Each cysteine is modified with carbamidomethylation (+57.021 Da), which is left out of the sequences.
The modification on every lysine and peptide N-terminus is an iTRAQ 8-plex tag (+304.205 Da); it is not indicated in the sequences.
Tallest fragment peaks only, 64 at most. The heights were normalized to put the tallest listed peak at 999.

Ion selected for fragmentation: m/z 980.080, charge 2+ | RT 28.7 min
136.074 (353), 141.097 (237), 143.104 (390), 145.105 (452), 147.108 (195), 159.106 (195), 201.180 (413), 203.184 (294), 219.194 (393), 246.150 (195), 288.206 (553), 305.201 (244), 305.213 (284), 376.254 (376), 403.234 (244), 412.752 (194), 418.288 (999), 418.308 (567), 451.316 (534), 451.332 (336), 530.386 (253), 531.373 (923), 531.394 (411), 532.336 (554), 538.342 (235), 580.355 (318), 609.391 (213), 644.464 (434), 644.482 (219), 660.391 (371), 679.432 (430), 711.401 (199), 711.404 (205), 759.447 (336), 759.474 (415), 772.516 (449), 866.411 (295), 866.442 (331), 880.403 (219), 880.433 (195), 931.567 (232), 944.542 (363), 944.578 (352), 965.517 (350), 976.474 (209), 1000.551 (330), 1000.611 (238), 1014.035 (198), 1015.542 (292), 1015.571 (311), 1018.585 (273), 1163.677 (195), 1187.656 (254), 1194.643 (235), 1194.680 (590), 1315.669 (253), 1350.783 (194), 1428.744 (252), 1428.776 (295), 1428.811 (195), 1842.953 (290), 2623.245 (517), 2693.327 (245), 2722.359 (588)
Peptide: LILQGDATFSASK, 0.99
PTMs: only the fixed ones; Monoisotopic mass: 1958.1298 Da; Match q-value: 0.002; Observed mass: 1958.145 Da; Specificity: one end was not made by the enzyme
Ion assignments: 305.213 cleaved tag; 451.316 y1; 531.373 b2; 538.342 y2; 609.391 y3; 644.464 b3; 772.516 b4; 944.542 y6; 944.578 b6; 1015.571 y7; 1315.669 y10; 1350.783 b10; 1428.776 y11

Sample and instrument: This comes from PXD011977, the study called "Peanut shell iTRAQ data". The sample is from Arachis hypogaea. Conditions of this sample: run type: fraction series; material: shell; extract: high-pH reversed-phase peptide fraction; itraq channels: mixed treatment conditions. Peptides were generated by digestion with trypsin. Data were collected on TripleTOF 5600.